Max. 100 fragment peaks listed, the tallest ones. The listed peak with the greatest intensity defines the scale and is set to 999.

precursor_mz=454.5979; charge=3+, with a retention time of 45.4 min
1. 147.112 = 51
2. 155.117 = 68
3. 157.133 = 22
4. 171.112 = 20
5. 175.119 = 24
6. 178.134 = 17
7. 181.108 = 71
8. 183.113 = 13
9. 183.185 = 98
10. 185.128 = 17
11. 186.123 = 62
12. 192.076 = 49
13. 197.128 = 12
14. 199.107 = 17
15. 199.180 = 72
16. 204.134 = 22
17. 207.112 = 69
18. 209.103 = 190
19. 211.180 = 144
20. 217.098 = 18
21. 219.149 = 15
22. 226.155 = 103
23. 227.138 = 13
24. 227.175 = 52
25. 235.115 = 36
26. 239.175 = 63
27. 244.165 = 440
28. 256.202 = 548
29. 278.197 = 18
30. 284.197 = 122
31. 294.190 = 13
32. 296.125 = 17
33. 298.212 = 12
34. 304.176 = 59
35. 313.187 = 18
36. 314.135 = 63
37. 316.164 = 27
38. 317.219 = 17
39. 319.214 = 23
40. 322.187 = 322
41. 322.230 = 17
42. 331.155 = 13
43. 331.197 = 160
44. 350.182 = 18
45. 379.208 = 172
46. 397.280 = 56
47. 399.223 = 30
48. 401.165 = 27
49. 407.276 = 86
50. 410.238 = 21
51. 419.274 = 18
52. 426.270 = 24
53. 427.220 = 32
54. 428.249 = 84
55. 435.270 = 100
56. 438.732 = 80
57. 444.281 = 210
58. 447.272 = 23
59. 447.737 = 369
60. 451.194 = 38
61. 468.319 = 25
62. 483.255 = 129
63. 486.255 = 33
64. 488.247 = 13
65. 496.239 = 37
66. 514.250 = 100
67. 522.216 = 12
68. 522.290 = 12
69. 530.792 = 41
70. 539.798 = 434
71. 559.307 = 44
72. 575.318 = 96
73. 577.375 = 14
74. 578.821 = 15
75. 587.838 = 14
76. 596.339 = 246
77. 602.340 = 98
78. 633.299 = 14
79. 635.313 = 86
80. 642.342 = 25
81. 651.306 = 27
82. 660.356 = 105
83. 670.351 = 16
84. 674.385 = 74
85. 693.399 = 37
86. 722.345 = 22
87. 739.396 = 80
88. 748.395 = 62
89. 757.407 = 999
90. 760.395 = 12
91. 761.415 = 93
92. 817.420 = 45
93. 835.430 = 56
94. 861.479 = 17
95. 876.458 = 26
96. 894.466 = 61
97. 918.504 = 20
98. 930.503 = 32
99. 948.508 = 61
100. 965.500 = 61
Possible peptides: {"[Carbamidomethyl]-LLLAHPTDISPK": "90%"}
Modified residues: carbamidomethylation on the N-terminus
Formula: C62H104N16O18
Calculated mass: 1360.7715 Da
Explained intensity: 73%
Backbone bonds with an ion: 11 of 11
Peak identities:
m/z 757.407: y7
m/z 256.202: a2
m/z 244.165: y2
m/z 539.798: y10^2
m/z 447.737: y8^2
m/z 322.187: LAH internal
m/z 596.339: y11^2
m/z 444.281: y4
m/z 209.103: AH internal
m/z 379.208: y7^2
m/z 331.197: y3
m/z 483.255: y9^2
m/z 284.197: b2
m/z 660.356: y6
m/z 226.155: y2-18
m/z 435.270: LLAH internal
m/z 514.250: PTDIS internal
m/z 739.396: y7-18
m/z 438.732: y8-18^2
m/z 199.180: LL-28 internal
m/z 181.108: AH-28 internal
m/z 314.135: PTD internal
m/z 894.466: y8
m/z 965.500: y9
m/z 397.280: b3
m/z 227.175: LL internal
m/z 147.112: y1
m/z 559.307: y5
m/z 530.792: y10-18^2
m/z 451.194: HPTD internal
m/z 427.220: PTDI internal
m/z 876.458: y8-18
m/z 468.319: b4
m/z 642.342: y6-18
m/z 426.270: y4-18
m/z 157.133: LA-28 internal
m/z 918.504: b8
m/z 171.112: b1
m/z 313.187: y3-18
m/z 296.125: PTD-18 internal
m/z 185.128: LA internal
m/z 199.107: PT internal
m/z 227.138: y2-17
m/z 294.190: b5-18^2
m/z 298.212: LLA internal

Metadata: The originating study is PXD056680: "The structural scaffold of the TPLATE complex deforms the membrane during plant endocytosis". The sample was taken from Arabidopsis thaliana. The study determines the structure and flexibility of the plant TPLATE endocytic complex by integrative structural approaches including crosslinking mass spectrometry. Enzyme: trypsin.